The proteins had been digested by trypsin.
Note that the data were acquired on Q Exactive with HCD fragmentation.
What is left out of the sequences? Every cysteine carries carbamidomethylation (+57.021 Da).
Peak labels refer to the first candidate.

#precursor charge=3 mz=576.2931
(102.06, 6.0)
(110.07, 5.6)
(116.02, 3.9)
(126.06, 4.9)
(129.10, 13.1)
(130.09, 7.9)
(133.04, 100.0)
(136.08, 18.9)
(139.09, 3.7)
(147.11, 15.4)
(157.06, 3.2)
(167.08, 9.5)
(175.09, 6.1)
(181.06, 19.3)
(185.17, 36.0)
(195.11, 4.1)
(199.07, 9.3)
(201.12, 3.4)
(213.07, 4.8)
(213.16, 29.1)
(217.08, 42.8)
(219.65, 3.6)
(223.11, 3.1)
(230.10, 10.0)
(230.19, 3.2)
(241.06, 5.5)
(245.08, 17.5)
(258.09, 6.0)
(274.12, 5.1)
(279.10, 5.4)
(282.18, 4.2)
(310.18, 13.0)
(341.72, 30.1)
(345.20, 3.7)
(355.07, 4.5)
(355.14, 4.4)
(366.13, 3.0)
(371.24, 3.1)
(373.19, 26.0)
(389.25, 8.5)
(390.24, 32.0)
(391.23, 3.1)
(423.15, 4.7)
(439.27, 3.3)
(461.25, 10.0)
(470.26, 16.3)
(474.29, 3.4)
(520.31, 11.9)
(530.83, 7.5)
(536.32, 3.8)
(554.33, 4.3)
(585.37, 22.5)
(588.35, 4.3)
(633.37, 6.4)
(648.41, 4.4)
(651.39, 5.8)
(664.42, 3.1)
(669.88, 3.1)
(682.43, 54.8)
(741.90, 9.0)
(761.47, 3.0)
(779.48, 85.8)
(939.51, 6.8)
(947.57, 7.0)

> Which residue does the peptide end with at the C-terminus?
K (lysine).

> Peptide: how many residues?
It contains 14 residues.

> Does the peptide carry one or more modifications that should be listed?
Yes, modified as follows: a diglycine remnant of ubiquitin on K9.

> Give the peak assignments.
y(1) +K = 147.11, y(2) +Y = 310.18, y(4) +PI = 520.31, y(5) +K = 648.41, y(7) +GK(+114.04) = 947.57, y(7)++ = 474.29, y(8)++ +L = 530.83, y(9)++ +D = 588.35, y(10)++ +Y = 669.88, y(12)++ +GS = 741.90, b(2) +DE = 245.08, y(1)-H2O = 129.10, y(1)-NH3 = 130.09, a(2) = 217.08, internal-SYD = 366.13, internal-GSYD = 423.15, immonium E = 102.06, immonium Y = 136.08

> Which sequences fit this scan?
DEGSYDLGK(+114.04)KPIYK (prob. 95%)

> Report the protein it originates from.
Syndecan-4 (SDC4, P31431), residues 176 to 189.

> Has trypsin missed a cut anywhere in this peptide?
Zero.